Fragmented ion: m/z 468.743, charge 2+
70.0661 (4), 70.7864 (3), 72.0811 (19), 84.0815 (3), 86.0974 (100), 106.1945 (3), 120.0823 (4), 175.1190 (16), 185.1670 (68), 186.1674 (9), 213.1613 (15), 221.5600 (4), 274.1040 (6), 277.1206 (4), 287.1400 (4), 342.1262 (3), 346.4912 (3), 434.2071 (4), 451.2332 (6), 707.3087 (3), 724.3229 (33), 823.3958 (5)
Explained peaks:
- 86.0974: imm(L/I)
- 185.1670: a2
- 724.3229: y6
- 72.0811: imm(V)
- 175.1190: y1
- 213.1613: b2
- 274.1040: int. SGE
- 451.2332: y3
- 823.3958: y7
- 434.2071: y3-NH3
- 120.0823: imm(F)
- 287.1400: y2-NH3
- 277.1206: int. EF
- 707.3087: y6-NH3
Shortlist:
- IVSGEFER	0.99
Mods: none
Share of listed intensity explained: 90%
Bonds covered: 4 of 7
From protein: Peptide chain release factor 3 (prfC, Q04M39)
Organism: Streptococcus pneumoniae
Measured neutral mass: 935.471 Da

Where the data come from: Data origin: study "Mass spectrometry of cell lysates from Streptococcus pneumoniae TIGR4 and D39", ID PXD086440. Species in the dataset: Streptococcus pneumoniae TIGR4 and Streptococcus pneumoniae D39. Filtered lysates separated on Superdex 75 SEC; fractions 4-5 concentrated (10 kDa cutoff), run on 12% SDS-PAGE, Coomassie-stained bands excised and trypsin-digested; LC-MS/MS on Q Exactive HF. The protease here was trypsin. Instrument | Q Exactive HF.